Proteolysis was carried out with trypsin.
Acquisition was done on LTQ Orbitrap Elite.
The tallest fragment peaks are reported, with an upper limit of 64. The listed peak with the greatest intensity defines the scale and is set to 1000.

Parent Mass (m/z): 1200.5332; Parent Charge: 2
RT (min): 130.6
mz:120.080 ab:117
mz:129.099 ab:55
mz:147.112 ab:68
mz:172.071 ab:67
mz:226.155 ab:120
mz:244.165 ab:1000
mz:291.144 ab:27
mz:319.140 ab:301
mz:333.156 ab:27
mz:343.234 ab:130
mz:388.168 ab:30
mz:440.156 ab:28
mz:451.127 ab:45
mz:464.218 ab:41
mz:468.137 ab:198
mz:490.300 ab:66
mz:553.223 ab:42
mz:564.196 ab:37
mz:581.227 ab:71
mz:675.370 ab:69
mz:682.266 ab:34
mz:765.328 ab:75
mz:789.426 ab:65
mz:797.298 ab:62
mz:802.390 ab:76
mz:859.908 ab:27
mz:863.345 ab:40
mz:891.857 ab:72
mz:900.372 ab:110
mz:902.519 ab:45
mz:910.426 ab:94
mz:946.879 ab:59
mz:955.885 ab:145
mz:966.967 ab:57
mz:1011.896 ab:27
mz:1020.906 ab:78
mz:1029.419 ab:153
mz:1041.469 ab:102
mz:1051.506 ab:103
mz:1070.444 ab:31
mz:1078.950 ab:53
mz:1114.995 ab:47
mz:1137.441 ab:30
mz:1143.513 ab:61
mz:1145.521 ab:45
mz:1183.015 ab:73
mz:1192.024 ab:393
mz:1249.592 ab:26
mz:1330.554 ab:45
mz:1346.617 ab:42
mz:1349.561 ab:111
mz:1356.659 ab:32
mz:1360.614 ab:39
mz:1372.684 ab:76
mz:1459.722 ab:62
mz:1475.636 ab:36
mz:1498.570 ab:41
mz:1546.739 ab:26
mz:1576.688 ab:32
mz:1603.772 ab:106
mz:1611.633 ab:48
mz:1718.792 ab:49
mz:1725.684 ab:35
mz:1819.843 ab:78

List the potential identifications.
NGFC[+45.9877]ITDGSSHALC[+45.9877]LNGQFVPK 0.99

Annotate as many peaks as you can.
147.112: y1
244.165: y2
343.234: y3
490.300: y4
789.426: y7
902.519: y8
1051.506: y9
1372.684: y12
1459.722: y13
1546.739: y14
1603.772: y15
802.390: y15++
1718.792: y16
859.908: y16++
1819.843: y17
910.426: y17++
966.967: y18++
1041.469: y19++
1114.995: y20++
1143.513: y21++
172.071: b2
319.140: b3
468.137: b4
581.227: b5
682.266: b6
797.298: b7
1349.561: b13
1498.570: b14
1611.633: b15
1725.684: b16
863.345: b16++
891.857: b17++
955.885: b18++
1029.419: b19++
1078.950: b20++
226.155: y2-H2O
564.196: b5-NH3
946.879: b18-H2O++
1020.906: b19-NH3++
1070.444: b20-NH3++
291.144: a3
553.223: a5
1192.024: precursor-NH3++
333.156: internal-GQF
120.080: F immonium

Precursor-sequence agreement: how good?
The calculated m/z equals 1200.5338; accordingly, the error equals -0.5 ppm.